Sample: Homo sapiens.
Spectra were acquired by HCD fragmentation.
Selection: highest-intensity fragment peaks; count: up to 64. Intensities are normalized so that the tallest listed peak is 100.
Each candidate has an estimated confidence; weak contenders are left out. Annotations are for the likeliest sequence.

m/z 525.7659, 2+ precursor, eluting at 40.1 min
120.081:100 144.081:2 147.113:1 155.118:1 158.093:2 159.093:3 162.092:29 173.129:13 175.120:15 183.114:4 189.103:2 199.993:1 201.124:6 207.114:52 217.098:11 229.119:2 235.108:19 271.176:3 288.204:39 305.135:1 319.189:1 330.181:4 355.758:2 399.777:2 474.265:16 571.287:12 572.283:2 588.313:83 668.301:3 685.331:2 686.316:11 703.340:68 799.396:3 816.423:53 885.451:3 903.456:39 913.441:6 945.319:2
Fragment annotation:
y1 175.12
y2 288.20
y4 474.27
y5 588.31
y6 703.34
y7 816.42
y8 903.46
b2 235.11
y1-NH3 158.09
y2-NH3 271.18
y5-NH3 571.29
y6-H2O 685.33
y6-NH3 686.32
y7-NH3 799.40
y8-H2O 885.45
b2-H2O 217.10
b3-H2O 330.18
a2 207.11
SL-CO internal 173.13
SL-H2O internal 183.11
SL internal 201.12
LD internal 229.12
immonium F 120.08
Putative peptide: FSLDNGELR (99%)
Calculated mass: 1049.5142 Da; Error: +2.9 ppm; Matched intensity: 90%; Bonds covered: 7 of 8; Protein's organism: Homo sapiens; Order taken from the database: G6-E7